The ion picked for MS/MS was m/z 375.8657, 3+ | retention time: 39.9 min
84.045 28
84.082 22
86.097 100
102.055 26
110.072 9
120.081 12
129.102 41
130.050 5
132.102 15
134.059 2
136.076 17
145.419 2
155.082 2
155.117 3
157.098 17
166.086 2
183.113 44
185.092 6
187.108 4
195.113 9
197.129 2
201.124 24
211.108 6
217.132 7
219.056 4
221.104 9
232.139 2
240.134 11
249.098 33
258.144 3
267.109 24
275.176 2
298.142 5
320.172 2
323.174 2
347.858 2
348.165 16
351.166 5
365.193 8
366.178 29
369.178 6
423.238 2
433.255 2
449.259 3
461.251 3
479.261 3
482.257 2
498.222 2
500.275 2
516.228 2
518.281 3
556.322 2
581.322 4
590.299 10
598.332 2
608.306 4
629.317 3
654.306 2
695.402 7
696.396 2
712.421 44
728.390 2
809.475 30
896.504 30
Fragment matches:
* 84.045 = immonium E-H2O
* 84.082 = immonium K-NH3
* 86.097 = immonium L/I
* 102.055 = a1
* 110.072 = immonium H
* 132.102 = y1
* 134.059 = b2++
* 240.134 = b4++
* 249.098 = b2-H2O
* 258.144 = internal EK
* 267.109 = b2
* 348.165 = b3-H2O
* 366.178 = b3
* 461.251 = b4-H2O
* 479.261 = b4
* 500.275 = y4-H2O
* 516.228 = internal EKEE
* 518.281 = y4
* 590.299 = b5-H2O
* 608.306 = b5
* 629.317 = y5-H2O
Best candidate: EHVIEKEEL
Match confidence: 0.98
Runners-up: none
Mods: none
Backbone bonds with an ion: 5 of 8
Protein match: Trafficking kinesin-binding protein 2 (TRAK2, O60296)
Taxon: Homo sapiens
Residues whose order the peaks leave open: E1-H2, K6-E8

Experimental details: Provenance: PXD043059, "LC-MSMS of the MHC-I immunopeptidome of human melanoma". The sample material stems from Homo sapiens. Tissue or cell lysis in CHAPS buffer, MHC I immunoprecipitation with W6/32 antibody beads, acid elution, C18 stage-tip peptide isolation; nanoLC-MS/MS on Orbitrap (Q Exactive HF / HF-X), positive mode, data-dependent acquisition. Sample details: extract: MHC class I immunoprecipitated peptides. The peptides under study were measured in the absence of a protease digestion step.